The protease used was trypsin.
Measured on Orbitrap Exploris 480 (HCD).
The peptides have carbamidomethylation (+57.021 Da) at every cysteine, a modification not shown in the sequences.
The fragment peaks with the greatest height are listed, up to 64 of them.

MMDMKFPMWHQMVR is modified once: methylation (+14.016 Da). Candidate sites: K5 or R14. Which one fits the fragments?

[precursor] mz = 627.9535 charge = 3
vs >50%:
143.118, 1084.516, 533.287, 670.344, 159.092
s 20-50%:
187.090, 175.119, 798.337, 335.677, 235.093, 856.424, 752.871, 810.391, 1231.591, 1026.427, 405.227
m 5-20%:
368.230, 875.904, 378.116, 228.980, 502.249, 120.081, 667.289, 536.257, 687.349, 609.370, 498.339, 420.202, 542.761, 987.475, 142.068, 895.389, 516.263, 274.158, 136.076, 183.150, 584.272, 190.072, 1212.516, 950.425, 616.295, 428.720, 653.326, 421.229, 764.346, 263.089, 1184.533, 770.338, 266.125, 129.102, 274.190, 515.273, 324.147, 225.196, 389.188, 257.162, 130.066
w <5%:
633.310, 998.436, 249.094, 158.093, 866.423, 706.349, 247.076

With the modification on K5 there is a fit to y4 at 533.287, y5 at 670.344 and y8 at 1084.516; with it on R14 there is not. The site is K5, that is, MMDMK(+14.02)FPMWHQMVR.

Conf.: high
Interpreted peaks: F immonium 120.081, y1-NH3 158.093, W immonium 159.092, y1 175.119, a2 235.093, internal MD 247.076, y2-NH3 257.162, b2 263.089, internal HQ 266.125, internal MK(+14.02) 274.158, y2 274.190, internal WH 324.147, y5++ 335.677, b3 378.116, internal DMK(+14.02) 389.188, y3 405.227, y6-NH3++ 420.202, internal MK(+14.02)F 421.229, y6++ 428.720, y11+++ 502.249, y4-H2O 515.273, y4-NH3 516.263, y4 533.287, internal DMK(+14.02)F 536.257, y8++ 542.761, y13+++ 584.272, y9++ 616.295, y5-NH3 653.326, y5 670.344, y10++ 687.349, y11++ 752.871, a6 770.338, b6 798.337, y12++ 810.391, y6 856.424, y13++ 875.904, b7 895.389, y7 987.475, a8 998.436, b8 1026.427, y8 1084.516, b9 1212.516, y9 1231.591